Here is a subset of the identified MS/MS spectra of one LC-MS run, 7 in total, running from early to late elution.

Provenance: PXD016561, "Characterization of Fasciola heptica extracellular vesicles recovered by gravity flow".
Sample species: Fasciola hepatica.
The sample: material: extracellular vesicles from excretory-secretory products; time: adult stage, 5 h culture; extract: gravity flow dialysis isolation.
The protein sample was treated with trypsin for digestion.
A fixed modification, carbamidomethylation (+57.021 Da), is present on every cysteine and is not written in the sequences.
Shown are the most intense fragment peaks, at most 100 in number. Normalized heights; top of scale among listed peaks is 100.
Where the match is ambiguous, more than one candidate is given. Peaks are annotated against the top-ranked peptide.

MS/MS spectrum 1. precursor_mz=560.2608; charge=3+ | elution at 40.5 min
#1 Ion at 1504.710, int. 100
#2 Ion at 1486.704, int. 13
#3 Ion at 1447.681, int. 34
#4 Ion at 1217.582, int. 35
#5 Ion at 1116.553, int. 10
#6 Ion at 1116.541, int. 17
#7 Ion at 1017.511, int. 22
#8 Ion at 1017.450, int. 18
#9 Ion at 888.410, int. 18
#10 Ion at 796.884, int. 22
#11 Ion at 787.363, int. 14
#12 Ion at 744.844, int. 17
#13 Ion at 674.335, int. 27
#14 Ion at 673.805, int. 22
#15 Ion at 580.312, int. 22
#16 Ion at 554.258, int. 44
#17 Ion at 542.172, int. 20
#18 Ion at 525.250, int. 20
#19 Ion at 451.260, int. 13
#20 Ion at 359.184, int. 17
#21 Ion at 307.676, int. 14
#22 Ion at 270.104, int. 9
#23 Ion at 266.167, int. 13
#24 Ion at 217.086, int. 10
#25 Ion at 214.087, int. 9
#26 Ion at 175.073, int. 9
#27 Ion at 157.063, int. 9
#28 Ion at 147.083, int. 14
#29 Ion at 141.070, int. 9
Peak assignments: y3 +LRY = 451.260, y4 +E = 580.312, y5++ +H = 359.184, y9 = 1116.541, y10 +T = 1217.582, y12 +TE = 1447.681, y13 +G = 1504.710, b2 +SS = 175.073, y13-H2O = 1486.704, y14-H2O++ = 787.363, b2-H2O = 157.063, p-H2O+++ = 554.258
Match: SSGTETVENGHELRY
Conf.: 99%
Modifications: none | Formula: C69H107N21O28 | Stretches of unproven order: T4-E5, V7-G10, L13-Y15

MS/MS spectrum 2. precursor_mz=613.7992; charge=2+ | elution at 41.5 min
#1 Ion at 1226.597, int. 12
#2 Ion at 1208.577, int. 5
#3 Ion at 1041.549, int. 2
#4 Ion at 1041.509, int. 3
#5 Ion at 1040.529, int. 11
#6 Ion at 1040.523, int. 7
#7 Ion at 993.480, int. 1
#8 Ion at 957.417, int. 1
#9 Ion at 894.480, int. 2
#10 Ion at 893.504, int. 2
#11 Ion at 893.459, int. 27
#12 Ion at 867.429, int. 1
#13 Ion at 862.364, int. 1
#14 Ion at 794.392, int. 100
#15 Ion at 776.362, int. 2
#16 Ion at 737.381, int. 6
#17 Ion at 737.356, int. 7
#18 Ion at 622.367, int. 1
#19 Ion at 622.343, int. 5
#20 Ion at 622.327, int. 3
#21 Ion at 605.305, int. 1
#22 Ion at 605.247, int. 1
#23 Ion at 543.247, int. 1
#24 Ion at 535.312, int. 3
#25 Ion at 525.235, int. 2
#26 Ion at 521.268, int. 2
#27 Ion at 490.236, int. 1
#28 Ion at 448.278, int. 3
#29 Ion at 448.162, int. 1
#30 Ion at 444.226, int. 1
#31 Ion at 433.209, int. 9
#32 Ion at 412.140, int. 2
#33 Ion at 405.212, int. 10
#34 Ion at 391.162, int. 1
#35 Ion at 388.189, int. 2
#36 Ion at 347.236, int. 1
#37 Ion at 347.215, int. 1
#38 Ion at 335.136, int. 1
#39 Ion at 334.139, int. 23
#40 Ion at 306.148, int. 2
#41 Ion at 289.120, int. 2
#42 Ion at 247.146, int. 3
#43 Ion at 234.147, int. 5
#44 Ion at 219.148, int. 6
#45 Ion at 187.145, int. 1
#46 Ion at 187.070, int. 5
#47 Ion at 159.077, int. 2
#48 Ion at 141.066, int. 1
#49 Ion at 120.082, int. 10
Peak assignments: y2 +SK = 234.147, y4 +TI = 448.278, y5 +S = 535.312, y6 +S = 622.343, y7 +D = 737.356, y8 +G = 794.392, y9 +V = 893.459, y10 +F = 1040.523, b2 +GE = 187.070, b3 +F = 334.139, b4 +V = 433.209, b5 +G = 490.236, b6 +D = 605.247, y6-NH3 = 605.305, b9-H2O = 862.364, a2 = 159.077, a3 = 306.148, a4 = 405.212, p = 1226.597, int FV-CO = 219.148, int FV = 247.146, imm(F) = 120.082
Match: GEFVGDSSTISK
Conf.: 99%
Modifications: none | Formula: C52H83N13O21 | Stretches of unproven order: G1-E2, T9-I10, S11-K12

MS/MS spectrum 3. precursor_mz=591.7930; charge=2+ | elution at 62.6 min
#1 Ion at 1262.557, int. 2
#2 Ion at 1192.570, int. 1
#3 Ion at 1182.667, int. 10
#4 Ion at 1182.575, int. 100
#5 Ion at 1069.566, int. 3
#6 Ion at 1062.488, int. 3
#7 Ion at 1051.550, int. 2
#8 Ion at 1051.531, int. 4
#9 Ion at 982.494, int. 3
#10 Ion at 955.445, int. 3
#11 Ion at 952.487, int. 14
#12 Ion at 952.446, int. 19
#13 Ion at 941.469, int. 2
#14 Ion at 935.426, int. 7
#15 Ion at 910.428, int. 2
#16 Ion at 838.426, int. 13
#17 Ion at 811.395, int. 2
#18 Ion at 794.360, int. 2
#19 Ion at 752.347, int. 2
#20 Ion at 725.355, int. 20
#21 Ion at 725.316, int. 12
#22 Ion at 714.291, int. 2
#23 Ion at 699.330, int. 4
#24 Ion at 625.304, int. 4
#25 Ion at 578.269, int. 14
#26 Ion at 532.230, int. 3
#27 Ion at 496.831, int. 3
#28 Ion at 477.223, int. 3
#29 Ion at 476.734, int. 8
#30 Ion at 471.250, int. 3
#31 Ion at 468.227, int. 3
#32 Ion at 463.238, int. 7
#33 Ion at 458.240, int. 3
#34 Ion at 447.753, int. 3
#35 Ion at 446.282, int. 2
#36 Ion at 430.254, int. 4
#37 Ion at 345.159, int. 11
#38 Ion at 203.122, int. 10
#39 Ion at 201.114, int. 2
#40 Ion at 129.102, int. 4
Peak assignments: y3 +CKR = 463.238, y4 +D = 578.269, y6 +LF = 838.426, y7++ +N = 476.734, y8 +V = 1051.531, b3 +MVN = 345.159, b4 +L = 458.240, y7-NH3 = 935.426, y7-NH3++ = 468.227, a2 = 203.122, p = 1182.575
Match: MVNLFDCKR
Conf.: 99%
Modifications: only the fixed ones | Formula: C50H83N15O14S2 | Stretches of unproven order: C7-R9

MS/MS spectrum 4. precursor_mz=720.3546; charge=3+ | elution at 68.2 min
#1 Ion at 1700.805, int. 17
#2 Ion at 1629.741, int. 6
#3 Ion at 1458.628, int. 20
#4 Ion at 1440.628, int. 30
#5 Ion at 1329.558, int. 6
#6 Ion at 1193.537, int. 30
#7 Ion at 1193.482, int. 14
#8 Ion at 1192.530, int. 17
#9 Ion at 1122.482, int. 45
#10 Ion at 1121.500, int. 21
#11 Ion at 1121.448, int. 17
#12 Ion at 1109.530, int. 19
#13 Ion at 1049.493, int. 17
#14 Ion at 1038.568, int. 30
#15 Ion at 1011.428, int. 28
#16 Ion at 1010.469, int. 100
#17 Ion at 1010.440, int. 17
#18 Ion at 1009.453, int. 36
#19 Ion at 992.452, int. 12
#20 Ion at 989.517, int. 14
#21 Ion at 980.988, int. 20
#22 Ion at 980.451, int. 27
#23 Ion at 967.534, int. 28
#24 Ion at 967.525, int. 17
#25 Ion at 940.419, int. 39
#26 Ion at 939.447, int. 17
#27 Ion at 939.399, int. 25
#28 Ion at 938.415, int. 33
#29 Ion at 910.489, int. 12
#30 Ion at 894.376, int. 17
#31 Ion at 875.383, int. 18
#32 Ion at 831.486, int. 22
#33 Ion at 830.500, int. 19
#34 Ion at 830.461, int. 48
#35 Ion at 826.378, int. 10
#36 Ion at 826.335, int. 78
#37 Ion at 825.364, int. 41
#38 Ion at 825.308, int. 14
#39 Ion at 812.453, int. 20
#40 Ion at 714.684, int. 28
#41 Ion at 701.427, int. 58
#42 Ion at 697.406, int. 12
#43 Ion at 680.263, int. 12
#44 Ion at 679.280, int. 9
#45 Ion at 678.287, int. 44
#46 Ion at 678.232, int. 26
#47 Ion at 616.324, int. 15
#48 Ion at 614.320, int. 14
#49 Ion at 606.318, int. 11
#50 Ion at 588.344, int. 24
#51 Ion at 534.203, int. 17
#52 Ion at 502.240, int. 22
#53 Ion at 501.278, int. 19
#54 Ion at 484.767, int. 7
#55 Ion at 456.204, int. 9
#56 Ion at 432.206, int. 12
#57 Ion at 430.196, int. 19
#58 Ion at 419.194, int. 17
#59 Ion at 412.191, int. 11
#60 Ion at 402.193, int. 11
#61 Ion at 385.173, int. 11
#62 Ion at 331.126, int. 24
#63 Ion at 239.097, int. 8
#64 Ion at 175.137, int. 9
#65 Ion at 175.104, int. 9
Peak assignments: y5 = 588.344, y6 +L = 701.427, y7 +E = 830.461, y8 +H = 967.534, y9 +A = 1038.568, b10 = 1121.500, b11 +A = 1192.530, b12 +H = 1329.558, b13 +E = 1458.628, y7-H2O = 812.453, b13-H2O = 1440.628, p-NH3+++ = 714.684
Match: FDRDNSGTIDAHELQTALR
Conf.: 90%
Modifications: none | Formula: C90H143N29O33 | Stretches of unproven order: F1-D10, Q15-R19

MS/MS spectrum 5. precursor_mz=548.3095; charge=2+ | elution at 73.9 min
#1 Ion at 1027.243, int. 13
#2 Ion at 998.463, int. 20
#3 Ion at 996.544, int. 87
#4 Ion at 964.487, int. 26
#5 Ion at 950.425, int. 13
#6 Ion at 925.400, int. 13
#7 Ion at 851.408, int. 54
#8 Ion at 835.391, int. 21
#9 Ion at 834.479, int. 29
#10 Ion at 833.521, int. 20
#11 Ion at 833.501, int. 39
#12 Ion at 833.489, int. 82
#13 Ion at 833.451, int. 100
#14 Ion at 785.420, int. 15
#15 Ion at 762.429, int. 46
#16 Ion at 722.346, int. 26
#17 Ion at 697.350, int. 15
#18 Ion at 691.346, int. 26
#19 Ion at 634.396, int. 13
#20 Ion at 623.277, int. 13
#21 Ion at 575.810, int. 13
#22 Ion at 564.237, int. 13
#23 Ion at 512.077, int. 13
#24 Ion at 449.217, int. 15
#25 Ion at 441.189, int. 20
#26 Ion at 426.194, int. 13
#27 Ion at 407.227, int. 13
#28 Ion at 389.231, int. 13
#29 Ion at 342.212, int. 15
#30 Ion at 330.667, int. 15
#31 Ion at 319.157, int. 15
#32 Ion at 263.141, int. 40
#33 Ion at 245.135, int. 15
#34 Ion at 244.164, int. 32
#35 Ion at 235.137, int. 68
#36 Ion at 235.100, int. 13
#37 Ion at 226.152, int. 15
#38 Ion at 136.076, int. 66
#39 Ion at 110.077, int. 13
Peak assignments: y2 +PK = 244.164, y3 +Y = 407.227, y6 +ELI = 762.429, y7 +A = 833.489, y8 +Y = 996.544, b2 +VY = 263.141, imm(Y) = 136.076
Match: VYAELIYPK
Conf.: 99%
Modifications: none | Formula: C54H82N10O14 | Stretches of unproven order: E4-I6, P8-K9

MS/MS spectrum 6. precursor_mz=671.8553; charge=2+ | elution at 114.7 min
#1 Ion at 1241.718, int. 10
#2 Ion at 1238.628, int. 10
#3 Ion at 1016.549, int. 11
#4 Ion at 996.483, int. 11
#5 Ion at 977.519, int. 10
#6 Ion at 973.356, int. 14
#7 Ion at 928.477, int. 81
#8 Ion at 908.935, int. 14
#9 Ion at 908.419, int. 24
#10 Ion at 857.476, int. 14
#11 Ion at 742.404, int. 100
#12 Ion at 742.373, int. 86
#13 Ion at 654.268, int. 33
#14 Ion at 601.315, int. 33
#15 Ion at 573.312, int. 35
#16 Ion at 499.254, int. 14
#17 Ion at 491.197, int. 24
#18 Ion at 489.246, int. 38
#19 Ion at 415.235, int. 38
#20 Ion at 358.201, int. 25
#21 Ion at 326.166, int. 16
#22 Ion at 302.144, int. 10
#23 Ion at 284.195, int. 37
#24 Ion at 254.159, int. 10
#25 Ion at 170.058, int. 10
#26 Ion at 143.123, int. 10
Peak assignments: y4 = 489.246, y8 = 928.477, b3 +LGI = 284.195, b4 +M = 415.235, b5 +W = 601.315
Match: LGIMWPGVMPNK
Conf.: 90%
Modifications: none | Formula: C62H99N15O14S2 | Stretches of unproven order: L1-I3, P6-V8, M9-K12

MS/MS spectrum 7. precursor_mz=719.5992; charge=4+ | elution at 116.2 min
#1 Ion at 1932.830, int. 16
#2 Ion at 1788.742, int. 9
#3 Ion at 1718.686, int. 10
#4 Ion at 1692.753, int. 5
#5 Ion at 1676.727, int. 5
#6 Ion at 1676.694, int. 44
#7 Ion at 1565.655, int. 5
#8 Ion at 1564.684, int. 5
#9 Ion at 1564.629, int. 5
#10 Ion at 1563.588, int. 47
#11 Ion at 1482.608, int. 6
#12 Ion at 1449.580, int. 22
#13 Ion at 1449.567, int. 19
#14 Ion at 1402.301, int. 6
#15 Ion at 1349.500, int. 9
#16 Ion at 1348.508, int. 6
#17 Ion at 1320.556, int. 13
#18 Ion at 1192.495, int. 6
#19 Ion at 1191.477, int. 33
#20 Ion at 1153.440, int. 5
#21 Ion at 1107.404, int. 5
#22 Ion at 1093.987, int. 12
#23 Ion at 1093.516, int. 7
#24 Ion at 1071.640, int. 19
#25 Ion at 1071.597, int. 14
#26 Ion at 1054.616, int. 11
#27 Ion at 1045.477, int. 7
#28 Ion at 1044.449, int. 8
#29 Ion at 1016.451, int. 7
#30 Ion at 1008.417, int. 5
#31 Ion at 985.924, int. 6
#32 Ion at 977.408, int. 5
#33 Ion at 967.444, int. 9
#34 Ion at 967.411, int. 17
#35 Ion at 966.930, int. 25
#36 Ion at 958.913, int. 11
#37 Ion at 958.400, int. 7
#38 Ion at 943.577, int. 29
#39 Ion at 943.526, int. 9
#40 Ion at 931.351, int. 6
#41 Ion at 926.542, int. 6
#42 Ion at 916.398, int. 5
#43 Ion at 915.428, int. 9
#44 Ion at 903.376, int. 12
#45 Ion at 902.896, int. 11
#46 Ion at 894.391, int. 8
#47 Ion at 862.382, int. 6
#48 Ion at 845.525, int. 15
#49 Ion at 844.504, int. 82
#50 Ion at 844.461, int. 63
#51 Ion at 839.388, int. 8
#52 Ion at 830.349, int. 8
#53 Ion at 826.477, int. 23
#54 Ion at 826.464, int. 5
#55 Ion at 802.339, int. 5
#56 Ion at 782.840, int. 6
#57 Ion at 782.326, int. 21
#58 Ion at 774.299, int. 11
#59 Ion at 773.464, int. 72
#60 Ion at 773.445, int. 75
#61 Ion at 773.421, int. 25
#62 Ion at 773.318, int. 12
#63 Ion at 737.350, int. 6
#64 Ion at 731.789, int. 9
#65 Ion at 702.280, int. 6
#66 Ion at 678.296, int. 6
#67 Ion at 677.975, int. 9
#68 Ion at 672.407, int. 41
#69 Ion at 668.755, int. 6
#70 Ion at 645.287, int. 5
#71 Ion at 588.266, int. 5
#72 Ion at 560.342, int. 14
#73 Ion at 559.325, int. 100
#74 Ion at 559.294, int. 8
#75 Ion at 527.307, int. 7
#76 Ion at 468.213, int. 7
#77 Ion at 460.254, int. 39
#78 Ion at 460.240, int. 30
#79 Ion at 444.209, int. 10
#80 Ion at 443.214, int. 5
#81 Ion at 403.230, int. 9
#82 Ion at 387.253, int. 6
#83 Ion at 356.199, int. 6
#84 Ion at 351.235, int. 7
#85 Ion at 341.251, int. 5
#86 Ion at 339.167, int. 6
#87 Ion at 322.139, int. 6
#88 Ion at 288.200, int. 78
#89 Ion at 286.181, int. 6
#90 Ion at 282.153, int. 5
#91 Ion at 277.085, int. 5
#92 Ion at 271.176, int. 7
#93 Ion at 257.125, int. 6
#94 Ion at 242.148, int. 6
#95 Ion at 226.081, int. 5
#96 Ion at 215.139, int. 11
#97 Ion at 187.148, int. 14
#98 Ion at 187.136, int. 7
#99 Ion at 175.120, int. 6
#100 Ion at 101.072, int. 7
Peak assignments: y1 +R = 175.120, y2 +L = 288.200, y3 +D = 403.230, y4 +G = 460.254, y5 +V = 559.325, y6 +I = 672.407, y7 +T = 773.445, y8 +A = 844.504, y10 +QV = 1071.597, b2 +IT = 215.139, b4 +ND = 444.209, b8 = 915.428, b9 +E = 1044.449, b10 +M[Oxidation] = 1191.477, b11 +E = 1320.556, b12 +E = 1449.580, b13++ +N = 782.326, b14 +L = 1676.694, b15++ +Q = 902.896, b16 +Q = 1932.830, b16++ = 966.930, b17++ +V = 1016.451, y2-NH3 = 271.176, y8-H2O = 826.477, y9-NH3 = 926.542, y10-H2O++ = 527.307, b13-H2O++ = 773.318, b14-NH3++ = 830.349, b16-NH3++ = 958.400, b19-NH3++ = 1093.987, int QQ = 257.125, int EM[Oxidation] = 277.085, imm(Q) = 101.072
Match: ITNDAREDEM[Oxidation]EENLQQVATIVGDLR
Conf.: 99%
Modifications: oxidation on M10 | Formula: C117H195N35O47S | Stretches of unproven order: I1-T2, N3-D4, A5-D8